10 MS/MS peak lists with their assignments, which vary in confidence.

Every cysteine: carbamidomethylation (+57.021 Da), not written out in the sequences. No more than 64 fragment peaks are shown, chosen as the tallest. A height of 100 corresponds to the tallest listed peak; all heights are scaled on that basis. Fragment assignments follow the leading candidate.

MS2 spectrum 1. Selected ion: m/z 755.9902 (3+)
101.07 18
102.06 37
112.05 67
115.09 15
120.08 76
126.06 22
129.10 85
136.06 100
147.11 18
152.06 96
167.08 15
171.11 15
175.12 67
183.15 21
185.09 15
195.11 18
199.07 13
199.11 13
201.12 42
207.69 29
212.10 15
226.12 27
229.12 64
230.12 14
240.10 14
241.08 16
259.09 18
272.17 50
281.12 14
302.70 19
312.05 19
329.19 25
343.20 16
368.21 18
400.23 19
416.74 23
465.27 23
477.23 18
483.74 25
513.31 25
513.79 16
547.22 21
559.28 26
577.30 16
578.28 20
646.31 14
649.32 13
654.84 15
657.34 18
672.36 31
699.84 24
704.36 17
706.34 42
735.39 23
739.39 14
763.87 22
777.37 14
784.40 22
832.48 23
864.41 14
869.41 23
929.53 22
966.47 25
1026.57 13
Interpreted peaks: 147.11: y1 | 477.23: y5 | 578.28: y6 | 649.32: y7 | 706.34: y8 | 864.41: y10 | 672.36: b6 | 129.10: y1-H2O | 230.12: y5-H2O^2 | 102.06: imm(E)
Candidates, best first:
* KVEVSEPLS[+79.9663]GS[+79.9663]ESAGATSGGEK (likely)
* KVEVS[+79.9663]EPLS[+79.9663]GSESAGATSGGEK (unlikely)
* KVEVS[+79.9663]EPLSGS[+79.9663]ESAGATSGGEK (unlikely)
Localization is not certain.

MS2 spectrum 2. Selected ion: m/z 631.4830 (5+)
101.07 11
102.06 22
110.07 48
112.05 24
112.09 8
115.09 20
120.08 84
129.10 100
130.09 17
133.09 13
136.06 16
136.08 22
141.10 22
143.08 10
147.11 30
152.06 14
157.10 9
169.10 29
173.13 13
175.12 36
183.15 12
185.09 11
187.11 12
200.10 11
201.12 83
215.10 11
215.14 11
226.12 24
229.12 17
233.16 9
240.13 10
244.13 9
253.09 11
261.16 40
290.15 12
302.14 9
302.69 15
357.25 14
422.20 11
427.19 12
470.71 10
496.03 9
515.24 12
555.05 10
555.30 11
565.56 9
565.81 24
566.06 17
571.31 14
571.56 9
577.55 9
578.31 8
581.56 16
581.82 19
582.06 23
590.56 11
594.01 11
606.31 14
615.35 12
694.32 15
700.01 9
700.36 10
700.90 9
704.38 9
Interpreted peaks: 147.11: y1 | 261.16: y2 | 694.32: y12^2 | 700.01: y19^3 | 515.24: b5 | 129.10: y1-H2O | 130.09: y1-NH3 | 244.13: y2-NH3 | 240.13: b2-H2O | 185.09: b3-H2O^2 | 427.19: b4-NH3 | 102.06: imm(E) | 110.07: imm(H)
Candidates, best first:
* KEEGAEGSTS[+79.9663]PATEALKDITNETHNSDNK (unlikely)
* KEEGAEGS[+79.9663]TSPATEALKDITNETHNSDNK (unlikely)
* KEEGAEGST[+79.9663]SPATEALKDITNETHNSDNK (unlikely)
Localization is not certain.

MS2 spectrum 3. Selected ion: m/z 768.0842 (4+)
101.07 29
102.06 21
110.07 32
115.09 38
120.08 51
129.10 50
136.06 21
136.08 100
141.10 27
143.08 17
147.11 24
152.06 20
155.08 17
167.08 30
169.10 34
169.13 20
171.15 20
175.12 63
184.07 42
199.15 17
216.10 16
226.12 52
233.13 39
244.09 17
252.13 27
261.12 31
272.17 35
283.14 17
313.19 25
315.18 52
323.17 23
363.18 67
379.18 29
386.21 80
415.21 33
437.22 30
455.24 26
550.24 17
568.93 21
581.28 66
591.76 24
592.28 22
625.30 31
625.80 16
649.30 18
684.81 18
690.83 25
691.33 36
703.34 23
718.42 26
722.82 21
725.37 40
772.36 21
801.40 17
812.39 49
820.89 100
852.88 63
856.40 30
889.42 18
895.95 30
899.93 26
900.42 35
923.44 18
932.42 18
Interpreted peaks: 175.12: y1 | 363.18: y3 | 856.40: y8 | 649.30: y13^2 | 722.82: y14^2 | 852.88: y16^2 | 568.93: y16^3 | 415.21: b5 | 690.83: y14-CH4SO^2 | 820.89: y16-CH4SO^2 | 184.07: b3-H2O | 581.28: b7-H3PO4 | 889.42: b10-H3PO4 | 136.08: imm(Y) | 691.33: y14-CH4SO^2 13C
Candidates, best first:
* GGSGRPS[+79.9663]PPNGYSAPYM[+15.9949]NGGGRPSPPDGMR (likely)
* GGSGRPSPPNGY[+79.9663]SAPYM[+15.9949]NGGGRPSPPDGMR (unlikely)
Localization is not certain.

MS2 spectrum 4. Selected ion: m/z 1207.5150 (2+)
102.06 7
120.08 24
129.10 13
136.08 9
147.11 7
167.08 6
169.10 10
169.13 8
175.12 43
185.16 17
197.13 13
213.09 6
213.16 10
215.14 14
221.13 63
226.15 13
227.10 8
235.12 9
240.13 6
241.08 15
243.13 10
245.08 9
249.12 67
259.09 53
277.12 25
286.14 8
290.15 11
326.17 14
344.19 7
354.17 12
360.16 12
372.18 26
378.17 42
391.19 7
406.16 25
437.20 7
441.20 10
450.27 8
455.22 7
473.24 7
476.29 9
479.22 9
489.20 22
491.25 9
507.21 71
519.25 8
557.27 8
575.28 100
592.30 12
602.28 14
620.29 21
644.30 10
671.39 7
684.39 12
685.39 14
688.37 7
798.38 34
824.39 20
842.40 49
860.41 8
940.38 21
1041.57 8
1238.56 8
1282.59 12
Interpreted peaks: 175.12: y1 | 290.15: y2 | 391.19: y3 | 575.28: y5 | 940.38: y8 | 249.12: b2 | 378.17: b3 | 507.21: b4 | 620.29: b5 | 557.27: y5-H2O | 644.30: y6-H3PO4 | 842.40: y8-H3PO4 | 1282.59: y12-H3PO4 | 360.16: b3-H2O | 489.20: b4-H2O | 602.28: b5-H2O | 221.13: a2 | 479.22: a4 | 592.30: a5 | 169.13: internal PV-CO | 197.13: internal PV | 213.09: internal DP | 215.14: internal EI-CO | 227.10: internal EP | 241.08: internal EE-H2O | 243.13: internal EI | 245.08: internal DE | 259.09: internal EE | 277.12: internal FE | 286.14: internal LGD | 326.17: internal EPV | 354.17: internal EEI-H2O | 372.18: internal EEI | 406.16: internal FEE | 441.20: internal DEPV | 455.22: internal EPVE | 519.25: internal FEEI | 102.06: imm(E) | 120.08: imm(F)
Candidates, best first:
* TFEEILGDEPVEDPTS[+79.9663]PSTDR (probable)
PTMs: phosphorylation on S16 | Molecular formula: C99H153N24O44P | Mass error: -2.3 ppm

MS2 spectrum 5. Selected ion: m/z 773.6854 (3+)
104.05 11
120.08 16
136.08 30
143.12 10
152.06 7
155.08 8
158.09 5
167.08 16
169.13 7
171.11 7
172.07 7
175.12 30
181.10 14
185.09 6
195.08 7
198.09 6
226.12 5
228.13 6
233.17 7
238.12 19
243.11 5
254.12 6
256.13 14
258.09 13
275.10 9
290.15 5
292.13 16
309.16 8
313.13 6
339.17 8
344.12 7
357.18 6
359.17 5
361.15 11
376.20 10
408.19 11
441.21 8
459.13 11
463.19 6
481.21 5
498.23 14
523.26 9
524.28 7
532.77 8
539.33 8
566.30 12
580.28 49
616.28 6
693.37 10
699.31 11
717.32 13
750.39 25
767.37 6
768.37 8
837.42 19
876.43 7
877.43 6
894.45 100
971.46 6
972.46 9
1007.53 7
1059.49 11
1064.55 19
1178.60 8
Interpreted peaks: 175.12: y1 | 376.20: y3 | 523.26: y4 | 580.28: y5 | 693.37: y6 | 750.39: y7 | 837.42: y8 | 894.45: y9 | 1007.53: y10 | 1064.55: y11 | 1178.60: y12 | 292.13: b2 | 459.13: b3 | 158.09: y1-NH3 | 359.17: y3-NH3 | 876.43: y9-H2O | 877.43: y9-NH3 | 275.10: b2-NH3 | 361.15: b3-H3PO4 | 616.28: b6-H3PO4 | 717.32: b7-H3PO4 | 143.12: internal GI-CO | 155.08: internal PG | 167.08: internal PS-H2O | 171.11: internal GI | 172.07: internal NG | 185.09: internal PS | 228.13: internal GIG | 238.12: internal PSA-H2O | 243.11: internal ANG | 256.13: internal PSA | 357.18: internal PSAT | 441.21: internal PGTAN | 498.23: internal PGTANG | 120.08: imm(F) | 136.08: imm(Y)
Candidates, best first:
* YQS[+79.9663]PSATPGTANGIGSGIGFNSR (probable)
* YQSPSAT[+79.9663]PGTANGIGSGIGFNSR (unlikely)
* YQSPSATPGT[+79.9663]ANGIGSGIGFNSR (unlikely)
Localization is not certain.
PTMs: phosphorylation on S3 | Molecular formula: C95H148N29O37P | Mass error: +0.7 ppm

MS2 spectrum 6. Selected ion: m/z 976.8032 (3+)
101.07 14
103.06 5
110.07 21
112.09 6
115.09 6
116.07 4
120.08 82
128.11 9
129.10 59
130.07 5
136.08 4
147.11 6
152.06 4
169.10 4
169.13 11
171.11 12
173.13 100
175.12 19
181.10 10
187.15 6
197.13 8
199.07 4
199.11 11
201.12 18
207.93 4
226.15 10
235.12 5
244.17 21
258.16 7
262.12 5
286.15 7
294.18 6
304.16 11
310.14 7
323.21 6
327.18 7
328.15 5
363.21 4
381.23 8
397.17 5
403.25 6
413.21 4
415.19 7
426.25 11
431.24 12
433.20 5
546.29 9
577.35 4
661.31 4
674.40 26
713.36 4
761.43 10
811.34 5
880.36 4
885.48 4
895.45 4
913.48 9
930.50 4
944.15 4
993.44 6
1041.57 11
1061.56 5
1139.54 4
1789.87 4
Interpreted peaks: 147.11: y1 | 244.17: y2 | 381.23: y3 | 577.35: y5 | 674.40: y6 | 761.43: y7 | 1061.56: y9 | 258.16: b2 | 811.34: b7 | 1139.54: b10 | 129.10: y1-H2O | 226.15: y2-H2O | 363.21: y3-H2O | 327.18: b3-H3PO4 | 426.25: b4-H3PO4 | 713.36: b7-H3PO4 | 880.36: b8-H2O | 913.48: b9-H3PO4 | 993.44: b9-H2O | 1041.57: b10-H3PO4 | 944.15: prec-H3PO4^3 | 294.18: internal PPV | 413.21: internal PVTD | 431.24: internal PPVH | 110.07: imm(H) | 112.09: imm(R-NH3)
Candidates, best first:
* RTS[+79.9663]VSAESLKPVTDNSDNWSPPVHPK (likely)
* RTSVS[+79.9663]AESLKPVTDNSDNWSPPVHPK (unlikely)
* RT[+79.9663]SVSAESLKPVTDNSDNWSPPVHPK (unlikely)
Localization is not certain.

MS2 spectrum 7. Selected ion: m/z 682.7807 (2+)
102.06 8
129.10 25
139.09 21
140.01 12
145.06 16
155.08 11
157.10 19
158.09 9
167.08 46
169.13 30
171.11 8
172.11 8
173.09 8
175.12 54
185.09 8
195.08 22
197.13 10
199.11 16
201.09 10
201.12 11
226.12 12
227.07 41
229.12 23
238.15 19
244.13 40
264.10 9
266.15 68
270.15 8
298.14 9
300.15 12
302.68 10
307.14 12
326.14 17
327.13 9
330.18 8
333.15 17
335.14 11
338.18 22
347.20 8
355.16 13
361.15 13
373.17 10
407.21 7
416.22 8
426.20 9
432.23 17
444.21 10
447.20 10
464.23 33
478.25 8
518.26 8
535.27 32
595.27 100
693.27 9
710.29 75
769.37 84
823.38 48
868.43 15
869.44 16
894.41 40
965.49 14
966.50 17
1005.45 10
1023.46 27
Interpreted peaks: 175.12: y1 | 338.18: y2 | 145.06: b2 | 244.13: b3 | 373.17: b4 | 444.21: b5 | 158.09: y1-NH3 | 407.21: y3-H3PO4 | 464.23: y4-H3PO4 | 595.27: y5-H3PO4 | 710.29: y6-H3PO4 | 823.38: y7-H3PO4 | 894.41: y8-H3PO4 | 1023.46: y9-H3PO4 | 226.12: b3-H2O | 355.16: b4-H2O | 426.20: b5-H2O | 416.22: a5 | 300.15: internal VEA | 102.06: imm(E)
Candidates, best first:
* SGVEAIDMGS[+79.9663]YR (confident)
PTMs: phosphorylation on S10 | Molecular formula: C53H86N15O23PS | Mass error: -0.8 ppm

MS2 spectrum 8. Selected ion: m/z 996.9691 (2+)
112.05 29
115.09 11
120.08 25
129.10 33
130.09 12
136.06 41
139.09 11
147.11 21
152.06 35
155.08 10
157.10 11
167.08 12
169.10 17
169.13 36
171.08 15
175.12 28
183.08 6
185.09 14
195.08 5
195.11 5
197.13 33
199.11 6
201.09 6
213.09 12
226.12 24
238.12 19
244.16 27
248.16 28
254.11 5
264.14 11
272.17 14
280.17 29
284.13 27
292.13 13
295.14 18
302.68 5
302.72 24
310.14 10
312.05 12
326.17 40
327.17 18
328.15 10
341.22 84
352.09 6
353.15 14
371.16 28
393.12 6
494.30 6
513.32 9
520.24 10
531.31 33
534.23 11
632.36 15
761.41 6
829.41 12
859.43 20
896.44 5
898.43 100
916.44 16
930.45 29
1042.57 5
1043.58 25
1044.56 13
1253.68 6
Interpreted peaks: 147.11: y1 | 244.16: y2 | 341.22: y3 | 930.45: y9 | 1253.68: y12 | 201.09: b2 | 129.10: y1-H2O | 130.09: y1-NH3 | 183.08: b2-H2O | 284.13: b3-H2O | 371.16: b4-H2O | 352.09: internal PSS[+79.9663]
Candidates, best first:
* [+42.0106]-SATSPSS[+79.9663]PLLASTDTNPPK (unlikely)
* [+42.0106]-SATS[+79.9663]PSSPLLASTDTNPPK (unlikely)
* [+42.0106]-SAT[+79.9663]SPSSPLLASTDTNPPK (unlikely)
* [+42.0106]-S[+79.9663]ATSPSSPLLASTDTNPPK (unlikely)
Localization is not certain.

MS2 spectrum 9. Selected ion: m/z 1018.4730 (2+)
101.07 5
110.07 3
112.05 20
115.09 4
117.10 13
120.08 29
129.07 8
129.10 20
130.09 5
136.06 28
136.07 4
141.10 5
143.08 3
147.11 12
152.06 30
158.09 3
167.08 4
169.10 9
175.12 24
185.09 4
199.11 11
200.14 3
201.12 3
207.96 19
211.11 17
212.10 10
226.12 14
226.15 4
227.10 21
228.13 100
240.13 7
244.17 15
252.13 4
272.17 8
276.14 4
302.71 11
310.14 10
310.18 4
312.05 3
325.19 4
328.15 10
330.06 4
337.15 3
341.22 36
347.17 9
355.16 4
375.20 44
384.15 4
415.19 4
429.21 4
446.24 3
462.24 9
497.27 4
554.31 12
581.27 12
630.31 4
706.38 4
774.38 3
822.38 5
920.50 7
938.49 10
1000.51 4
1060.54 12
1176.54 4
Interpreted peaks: 147.11: y1 | 244.17: y2 | 341.22: y3 | 822.38: y8 | 1176.54: y12 | 228.13: b2 | 375.20: b3 | 446.24: b4 | 129.10: y1-H2O | 130.09: y1-NH3 | 226.15: y2-H2O | 497.27: y5-H3PO4 | 211.11: b2-NH3 | 429.21: b4-NH3 | 200.14: a2 | 240.13: internal PAA | 310.14: internal PET-H2O | 328.15: internal PET | 347.17: internal QFA | 355.16: internal PAAD | 415.19: internal PETS | 101.07: imm(Q) | 120.08: imm(F)
Candidates, best first:
* VQFAPETSPAADGVASS[+79.9663]PPK (likely)
* VQFAPETSPAADGVAS[+79.9663]SPPK (unlikely)
Localization is not certain.

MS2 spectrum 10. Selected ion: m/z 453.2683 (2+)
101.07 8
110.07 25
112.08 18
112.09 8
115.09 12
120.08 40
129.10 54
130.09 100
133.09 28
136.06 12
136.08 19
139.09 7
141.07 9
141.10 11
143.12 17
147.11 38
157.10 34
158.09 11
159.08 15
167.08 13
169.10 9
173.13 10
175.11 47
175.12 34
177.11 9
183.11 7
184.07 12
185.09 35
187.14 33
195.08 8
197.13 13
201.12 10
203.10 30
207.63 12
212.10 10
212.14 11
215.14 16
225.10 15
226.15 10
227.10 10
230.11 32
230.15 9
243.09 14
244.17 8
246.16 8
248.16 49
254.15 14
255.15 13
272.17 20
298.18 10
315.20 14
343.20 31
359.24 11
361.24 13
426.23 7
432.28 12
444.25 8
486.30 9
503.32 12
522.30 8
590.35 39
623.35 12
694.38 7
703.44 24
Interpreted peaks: 147.11: y1 | 248.16: y2 | 361.24: y3 | 432.28: y4 | 503.32: y5 | 590.35: y6 | 703.44: y7 | 203.10: b2 | 129.10: y1-H2O | 130.09: y1-NH3 | 230.15: y2-H2O | 185.09: b2-H2O | 298.18: b3-H2O | 175.11: a2 | 212.10: internal SAA-H2O | 230.11: internal SAA | 343.20: internal LSAA
Candidates, best first:
* TTLSAAITK (confident)
PTMs: none | Molecular formula: C39H72N10O14 | Mass error: -1.0 ppm

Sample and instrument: organism=Neurospora crassa. The peptides result from digestion with trypsin. MS/MS acquired on Q Exactive.